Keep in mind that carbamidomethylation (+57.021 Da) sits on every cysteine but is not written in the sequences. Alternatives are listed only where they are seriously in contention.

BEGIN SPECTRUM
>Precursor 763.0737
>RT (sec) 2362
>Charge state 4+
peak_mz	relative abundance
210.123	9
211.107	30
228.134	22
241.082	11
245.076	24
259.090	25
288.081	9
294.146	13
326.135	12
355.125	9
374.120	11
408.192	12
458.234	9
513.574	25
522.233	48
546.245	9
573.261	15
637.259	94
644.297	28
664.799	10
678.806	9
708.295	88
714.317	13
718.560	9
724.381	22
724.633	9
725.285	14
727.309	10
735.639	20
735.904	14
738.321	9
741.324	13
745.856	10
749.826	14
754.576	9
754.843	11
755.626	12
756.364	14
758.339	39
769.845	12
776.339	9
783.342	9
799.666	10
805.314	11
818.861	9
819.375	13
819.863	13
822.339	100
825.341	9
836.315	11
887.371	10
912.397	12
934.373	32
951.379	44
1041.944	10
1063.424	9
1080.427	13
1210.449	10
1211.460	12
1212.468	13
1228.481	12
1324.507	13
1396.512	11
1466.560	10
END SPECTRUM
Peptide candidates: {"QVDGDNSHVEM[+15.9949]K[+114.0429]LAADEEENADNNM[+15.9949]K": "90%"}
Modifications: oxidation on M11, a diglycine remnant of ubiquitin on K12 and oxidation on M25; Elemental formula: C119H189N37O53S2; Theoretical neutral mass: 3048.2673 Da; Mass error: -0.5 ppm; Bond coverage: 12 of 25; Species: Mus musculus; Precursor neutral mass: 3048.266 Da; Residues the ladder does not order: Q1-V2, D3-M11, K12-L13, D16-E17, M25-K26
Peak identities:
822.339 → y7
637.259 → y5
708.295 → y6
522.233 → y4
951.379 → y8
758.339 → y7-CH4SO
211.107 → b2-NH3
644.297 → y6-CH4SO
259.090 → int. EE
245.076 → int. DE
228.134 → b2
573.261 → y5-CH4SO
725.285 → y13-NH3(2+)
1324.507 → y11
1212.468 → b11-NH3 iso1
1080.427 → y9
294.146 → y2
819.375 → b14-NH3(2+)
912.397 → b16-NH3(2+)
408.192 → y3
326.135 → b3-NH3
1211.460 → b11-NH3
1228.481 → b11
836.315 → b8-NH3
374.120 → int. DEE
805.314 → y7-NH3
241.082 → int. EE-H2O
1466.560 → y13
727.309 → b12-NH3(2+)
458.234 → y4-CH4SO
1063.424 → b10-H2O
288.081 → int. DGD
783.342 → b13-H2O(2+)
818.861 → b14-H2O(2+)
210.123 → b2-H2O

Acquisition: The material is from Mus musculus. Sample conditions: material: macrophages; treatment: lipopolysaccharide; extract: K-ε-GG ubiquitin remnant peptide enrichment. Protease used: trypsin. Setup: Q Exactive, HCD.